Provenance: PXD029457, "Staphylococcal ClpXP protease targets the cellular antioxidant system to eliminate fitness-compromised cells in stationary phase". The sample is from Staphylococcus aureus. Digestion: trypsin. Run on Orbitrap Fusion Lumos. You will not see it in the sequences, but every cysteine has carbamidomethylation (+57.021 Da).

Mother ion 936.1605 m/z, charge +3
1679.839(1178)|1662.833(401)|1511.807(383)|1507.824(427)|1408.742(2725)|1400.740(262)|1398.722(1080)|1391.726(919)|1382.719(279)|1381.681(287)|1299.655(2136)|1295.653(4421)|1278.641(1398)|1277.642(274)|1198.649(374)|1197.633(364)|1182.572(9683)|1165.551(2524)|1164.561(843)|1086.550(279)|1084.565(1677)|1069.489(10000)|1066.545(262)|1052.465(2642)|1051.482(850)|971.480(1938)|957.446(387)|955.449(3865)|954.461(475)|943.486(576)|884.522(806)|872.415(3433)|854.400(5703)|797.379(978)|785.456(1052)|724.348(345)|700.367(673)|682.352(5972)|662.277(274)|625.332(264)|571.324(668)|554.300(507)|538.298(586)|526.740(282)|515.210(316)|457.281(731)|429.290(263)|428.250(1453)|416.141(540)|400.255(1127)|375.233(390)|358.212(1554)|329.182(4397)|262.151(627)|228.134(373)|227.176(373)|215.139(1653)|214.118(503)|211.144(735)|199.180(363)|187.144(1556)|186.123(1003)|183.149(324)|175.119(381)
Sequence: TLNVPLFVNEGDVLIINTGDGSYISR 99%
Modifications: none
Elemental formula: C125H200N32O41
Theoretical neutral mass: 2805.4549 Da
Precursor error: +1.7 ppm
Matched intensity: 85%
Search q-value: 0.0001
Protein match: Elongation factor P (efp, P64038)
Protein positions: 159-184
Termini: one end was not made by the enzyme
Stretches of unproven order: T1-L2, P5-F7, N9-D12
Ion assignments: 175.12 y1, 183.15 int PL-CO, 186.12 int NV-CO, 187.14 a2, 199.18 int LI-CO, 211.14 int PL, 214.12 int NV, 215.14 b2, 227.18 int LI, 228.13 int LN, 262.15 y2, 329.18 b3, 358.21 y3-NH3, 375.23 y3, 400.26 a4, 416.14 int NEGD, 428.25 b4, 457.28 int VPLF, 526.74 y10-NH3++, 538.30 y4, 571.32 int PLFVN, 625.33 y5, 682.35 y6, 700.37 int PLFVNE, 785.46 b7, 797.38 y7, 854.40 y8, 884.52 b8, 955.45 y9, 1051.48 y10-H2O, 1052.47 y10-NH3, 1069.49 y10, 1164.56 y11-H2O, 1165.55 y11-NH3, 1182.57 y11, 1277.64 y12-H2O, 1278.64 y12-NH3, 1295.65 y12, 1299.66 b12, 1391.73 y13-NH3, 1398.72 b13, 1408.74 y13, 1511.81 b14, 1662.83 y16-NH3